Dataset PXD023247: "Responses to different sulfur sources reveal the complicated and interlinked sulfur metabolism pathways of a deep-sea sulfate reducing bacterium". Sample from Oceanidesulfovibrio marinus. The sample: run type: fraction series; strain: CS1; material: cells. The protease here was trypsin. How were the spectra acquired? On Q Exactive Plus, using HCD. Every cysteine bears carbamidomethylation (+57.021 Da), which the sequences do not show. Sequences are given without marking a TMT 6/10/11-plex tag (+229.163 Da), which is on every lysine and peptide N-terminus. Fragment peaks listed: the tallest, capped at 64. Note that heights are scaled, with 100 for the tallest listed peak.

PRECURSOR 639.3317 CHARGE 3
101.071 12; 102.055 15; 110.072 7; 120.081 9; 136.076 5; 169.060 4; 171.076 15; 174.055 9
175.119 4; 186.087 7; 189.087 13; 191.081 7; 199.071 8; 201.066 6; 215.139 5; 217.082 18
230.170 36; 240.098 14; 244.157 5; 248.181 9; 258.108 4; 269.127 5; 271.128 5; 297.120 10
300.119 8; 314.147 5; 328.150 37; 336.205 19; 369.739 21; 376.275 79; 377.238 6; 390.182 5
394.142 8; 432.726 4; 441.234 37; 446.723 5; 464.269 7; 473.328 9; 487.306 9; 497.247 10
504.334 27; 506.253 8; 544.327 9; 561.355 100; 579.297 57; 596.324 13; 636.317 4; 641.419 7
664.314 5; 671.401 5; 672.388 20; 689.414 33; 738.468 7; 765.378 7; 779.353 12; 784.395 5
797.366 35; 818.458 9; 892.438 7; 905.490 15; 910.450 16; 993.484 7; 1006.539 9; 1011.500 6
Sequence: FSDW[Dioxidation]ITSEQGQK, fairly high
Mods: dioxidation on W4; Calculated mass: 1914.9729 Da; Matched intensity: 69%; Backbone bonds with an ion: 11 of 11; Organism: Oceanidesulfovibrio marinus; Neutral mass: 1914.973 Da
Marked peaks:
ion	m/z
y3	561.355
y1	376.275
b3	579.297
tag ion	230.170
b4	797.366
y4	689.414
y2	504.334
y4-NH3	672.388
internal SE	217.082
b5	910.450
imm E	102.055
internal TS-H2O	171.076
y6	905.490
internal EQ-H2O	240.098
internal TS	189.087
imm Q	101.071
b4-H2O	779.353
imm F	120.081
y7	1006.539
y5	818.458
y2-NH3	487.306
y3-NH3	544.327
internal SE-H2O	199.071
b2	464.269
internal QG	186.087
b6-H2O	993.484
b5-H2O	892.438
b1	377.238
b6	1011.500
y2-NH3++	244.157
internal QGQ	314.147
internal IT	215.139
y4-H2O	671.401
internal EQ	258.108